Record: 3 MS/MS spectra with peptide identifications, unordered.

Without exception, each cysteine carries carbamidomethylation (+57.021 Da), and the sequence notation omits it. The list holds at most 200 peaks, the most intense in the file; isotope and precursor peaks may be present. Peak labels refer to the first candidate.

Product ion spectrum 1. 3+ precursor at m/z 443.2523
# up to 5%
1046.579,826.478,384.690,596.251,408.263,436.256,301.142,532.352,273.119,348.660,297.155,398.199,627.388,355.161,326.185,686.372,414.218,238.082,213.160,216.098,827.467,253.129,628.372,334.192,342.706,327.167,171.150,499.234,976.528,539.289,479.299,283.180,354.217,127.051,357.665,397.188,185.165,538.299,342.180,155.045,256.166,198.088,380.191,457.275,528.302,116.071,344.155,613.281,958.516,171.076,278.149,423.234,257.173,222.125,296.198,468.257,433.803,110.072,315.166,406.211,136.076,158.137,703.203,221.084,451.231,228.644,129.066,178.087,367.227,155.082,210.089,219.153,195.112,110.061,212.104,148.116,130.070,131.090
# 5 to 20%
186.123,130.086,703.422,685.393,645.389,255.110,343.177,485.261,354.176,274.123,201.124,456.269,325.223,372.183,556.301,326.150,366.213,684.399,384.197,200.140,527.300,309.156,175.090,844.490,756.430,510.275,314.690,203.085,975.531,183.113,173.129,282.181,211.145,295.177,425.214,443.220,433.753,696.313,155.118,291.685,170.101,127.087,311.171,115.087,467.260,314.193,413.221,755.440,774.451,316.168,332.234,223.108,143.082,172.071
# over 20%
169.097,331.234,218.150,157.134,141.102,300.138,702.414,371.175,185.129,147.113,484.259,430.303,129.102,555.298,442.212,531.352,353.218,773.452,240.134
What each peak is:
115.09,internal AA-CO
129.07,internal AG
129.10,y1-H2O+
130.09,y1-NH3+
131.09,y1-NH3+ isotope
141.10,internal AP-CO
143.08,internal AA
147.11,y1+
148.12,y1+ isotope
157.13,a2+
158.14,a2+ isotope
169.10,internal AP
170.10,internal AP isotope
172.07,internal GN
175.09,internal AM-CO
185.13,b2+
185.17,internal VI-CO
198.09,internal NT-H2O
200.14,y2-H2O+
201.12,y2-NH3+
203.09,internal AM
213.16,internal VI
216.10,internal NT
218.15,y2+
219.15,y2+ isotope
240.13,internal APA
255.11,internal GNT-H2O
257.17,y5-H2O++
273.12,internal GNT
274.12,internal AMA
282.18,b3+
297.16,internal NTV-H2O
300.14,internal PAM
301.14,internal PAM isotope
314.19,y6-H2O++
314.69,y6-NH3++
315.17,internal NTV
325.22,a4+
331.23,y3+
342.71,y7-H2O++
344.16,internal AGNT
353.22,b4+
371.18,internal APAM
430.30,y4+
442.21,internal PAMAA
484.26,b5+
485.26,b5+ isotope
499.23,internal PAMAAG
527.30,a6+
528.30,a6+ isotope
531.35,y5+
532.35,y5+ isotope
555.30,b6+
556.30,b6+ isotope
627.39,y6-H2O+
628.37,y6-NH3+
645.39,y6+
684.40,y7-H2O+
685.39,y7-NH3+
702.41,y7+
703.42,y7+ isotope
755.44,y8-H2O+
756.43,y8-NH3+
773.45,y8+
774.45,y8+ isotope
826.48,y9-H2O+
827.47,y9-NH3+
844.49,y9+
975.53,y10+
976.53,y10+ isotope
Possible sequences:
1) IAPAMAAGNTVIAK (99%)

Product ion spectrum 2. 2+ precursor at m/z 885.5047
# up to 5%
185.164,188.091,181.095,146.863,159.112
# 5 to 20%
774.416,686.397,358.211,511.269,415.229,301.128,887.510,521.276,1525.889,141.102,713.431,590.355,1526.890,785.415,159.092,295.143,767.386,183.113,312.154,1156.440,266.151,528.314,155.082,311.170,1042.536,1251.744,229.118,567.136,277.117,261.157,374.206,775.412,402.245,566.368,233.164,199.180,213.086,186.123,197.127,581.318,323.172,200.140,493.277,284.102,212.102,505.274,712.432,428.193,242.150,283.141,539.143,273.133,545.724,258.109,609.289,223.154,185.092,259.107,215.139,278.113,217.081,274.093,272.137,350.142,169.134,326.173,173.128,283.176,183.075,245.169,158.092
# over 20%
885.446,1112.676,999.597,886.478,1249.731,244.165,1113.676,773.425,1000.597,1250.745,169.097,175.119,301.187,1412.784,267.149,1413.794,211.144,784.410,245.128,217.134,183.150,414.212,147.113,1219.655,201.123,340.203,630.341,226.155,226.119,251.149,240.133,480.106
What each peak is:
158.09,y1-NH3+
175.12,y1+
217.13,a2+
245.13,b2+
272.14,y2-NH3+
340.20,b3-H2O+
358.21,b3+
374.21,internal PIY
402.25,y3+
414.21,internal IYH
493.28,a4+
511.27,internal PIYH
521.28,b4+
686.40,y6+
773.43,y7+
999.60,y9+
1000.60,y9+ isotope
1112.68,y10+
1113.68,y10+ isotope
1249.73,y11+
1250.75,y11+ isotope
1251.74,y11+ 2nd isotope
1412.78,y12+
1413.79,y12+ isotope
1525.89,y13+
1526.89,y13+ isotope
Possible sequences:
1) FPIYHLLLSGNLLNR (99%)

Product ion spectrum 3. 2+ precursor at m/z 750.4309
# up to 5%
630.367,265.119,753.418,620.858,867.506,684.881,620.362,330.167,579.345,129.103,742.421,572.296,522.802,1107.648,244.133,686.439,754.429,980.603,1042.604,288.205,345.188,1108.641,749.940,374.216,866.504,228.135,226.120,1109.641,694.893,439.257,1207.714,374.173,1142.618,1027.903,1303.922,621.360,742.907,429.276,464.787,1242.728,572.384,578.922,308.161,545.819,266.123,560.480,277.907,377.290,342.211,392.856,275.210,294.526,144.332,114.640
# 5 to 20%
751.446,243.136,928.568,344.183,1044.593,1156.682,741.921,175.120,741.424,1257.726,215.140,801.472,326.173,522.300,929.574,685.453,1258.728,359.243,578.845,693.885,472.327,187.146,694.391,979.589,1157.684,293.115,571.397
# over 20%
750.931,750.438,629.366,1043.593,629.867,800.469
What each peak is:
175.12,y1+
215.14,a2+
243.14,b2+
244.13,internal DK
288.21,y2+
326.17,b3-H2O+
330.17,internal TLD
344.18,b3+
345.19,b3+ isotope
359.24,y3+
439.26,b4-H2O+
464.79,y8++
472.33,y4+
522.30,y9++
522.80,y9++ isotope
571.40,y5+
572.30,b5+
578.85,y10++
579.35,y10++ isotope
620.36,y11-H2O++
620.86,y11-NH3++
621.36,y11-NH3++ isotope
629.37,y11++
629.87,y11++ isotope
630.37,y11++ 2nd isotope
684.88,y12-H2O++
693.89,y12++
694.39,y12++ isotope
694.89,y12++ 2nd isotope
741.42,p-H2O++
741.92,p-NH3++
742.42,p-NH3++ isotope
800.47,y7+
801.47,y7+ isotope
928.57,y8+
929.57,y8+ isotope
1043.59,y9+
1044.59,y9+ isotope
1156.68,y10+
1157.68,y10+ isotope
1257.73,y11+
1258.73,y11+ isotope
Possible sequences:
1) LETLDKN(deam)NVLAIR (85%)
2) LETLDKNN(deam)VLAIR (15%)
The doubt is over which residue is modified.

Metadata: Organism(s): Homo sapiens. Digestion: trypsin. Fragmented by HCD.